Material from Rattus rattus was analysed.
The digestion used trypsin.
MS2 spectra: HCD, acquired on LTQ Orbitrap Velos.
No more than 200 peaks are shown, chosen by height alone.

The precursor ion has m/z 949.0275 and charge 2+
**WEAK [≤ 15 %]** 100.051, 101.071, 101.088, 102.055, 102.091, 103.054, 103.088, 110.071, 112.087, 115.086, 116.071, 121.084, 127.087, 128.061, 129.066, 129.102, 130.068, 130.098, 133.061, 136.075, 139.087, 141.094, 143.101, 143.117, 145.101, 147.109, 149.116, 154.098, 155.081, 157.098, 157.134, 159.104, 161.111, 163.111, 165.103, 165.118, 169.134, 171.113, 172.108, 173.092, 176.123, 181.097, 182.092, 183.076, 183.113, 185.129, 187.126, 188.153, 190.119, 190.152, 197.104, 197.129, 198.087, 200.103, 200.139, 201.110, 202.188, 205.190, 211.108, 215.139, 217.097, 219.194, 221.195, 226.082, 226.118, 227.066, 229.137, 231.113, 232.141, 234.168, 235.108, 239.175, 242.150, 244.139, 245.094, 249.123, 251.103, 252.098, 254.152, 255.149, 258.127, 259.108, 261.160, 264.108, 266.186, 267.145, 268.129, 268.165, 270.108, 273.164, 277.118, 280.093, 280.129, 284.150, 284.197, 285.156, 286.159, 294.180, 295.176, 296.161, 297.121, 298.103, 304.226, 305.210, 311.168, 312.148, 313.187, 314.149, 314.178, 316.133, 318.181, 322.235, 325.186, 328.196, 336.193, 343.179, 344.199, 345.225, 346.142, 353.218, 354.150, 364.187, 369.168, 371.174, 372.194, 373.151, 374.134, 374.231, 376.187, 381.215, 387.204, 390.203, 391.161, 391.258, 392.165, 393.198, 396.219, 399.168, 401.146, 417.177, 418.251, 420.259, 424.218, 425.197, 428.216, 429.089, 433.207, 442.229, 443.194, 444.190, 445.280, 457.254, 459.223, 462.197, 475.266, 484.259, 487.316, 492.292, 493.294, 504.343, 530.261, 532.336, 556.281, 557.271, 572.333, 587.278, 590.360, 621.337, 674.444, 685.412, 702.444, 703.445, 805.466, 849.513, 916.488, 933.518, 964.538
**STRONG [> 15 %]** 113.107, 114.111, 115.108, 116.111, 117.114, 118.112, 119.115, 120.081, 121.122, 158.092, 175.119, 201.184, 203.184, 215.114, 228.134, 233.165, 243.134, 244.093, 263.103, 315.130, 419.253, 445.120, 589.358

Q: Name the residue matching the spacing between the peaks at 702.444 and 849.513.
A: Observed difference: 147.069. Matching residue: phenylalanine (F). Residue mass: 147.068.

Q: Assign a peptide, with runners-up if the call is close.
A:
#1 (itraq8)-NLGLFDQALEFLGR (0.99)

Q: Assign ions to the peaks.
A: 101.071 [Q immonium] | 102.055 [E immonium] | 112.087 [R-NH3 immonium] | 113.107 [reporter] | 114.111 [reporter] | 115.108 [reporter] | 116.111 [reporter] | 117.114 [reporter] | 118.112 [reporter] | 119.115 [reporter] | 121.122 [reporter] | 158.092 [y1-NH3] | 175.119 [y1] | 176.123 [y1 isotope] | 215.114 [y2-NH3] | 232.141 [y2] | 284.197 [int. LGL] | 305.210 [cleaved tag] | 313.187 [int. QAL] | 315.130 [int. DQA] | 316.133 [int. DQA isotope] | 318.181 [int. GLF] | 328.196 [y3-NH3] | 345.225 [y3] | 372.194 [int. LEF-H2O] | 376.187 [int. LFD] | 390.203 [int. LEF] | 391.161 [int. FDQ] | 391.258 [a1] | 392.165 [int. FDQ isotope] | 419.253 [b1] | 420.259 [b1 isotope] | 428.216 [int. DQAL] | 433.207 [int. GLFD] | 442.229 [int. QALE] | 462.197 [int. FDQA] | 475.266 [y4-NH3] | 492.292 [y4] | 493.294 [y4 isotope] | 504.343 [a2] | 532.336 [b2] | 572.333 [b3-NH3] | 589.358 [b3] | 590.360 [b3 isotope] | 621.337 [y5] | 674.444 [a4] | 685.412 [b4-NH3] | 702.444 [b4] | 703.445 [b4 isotope] | 805.466 [y7] | 849.513 [b5] | 916.488 [y8-NH3] | 933.518 [y8] | 964.538 [b6]

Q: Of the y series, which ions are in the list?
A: y1, y2, y3, y4, y5, y7 and y8.

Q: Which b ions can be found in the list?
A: b1, b2, b3, b4, b5 and b6.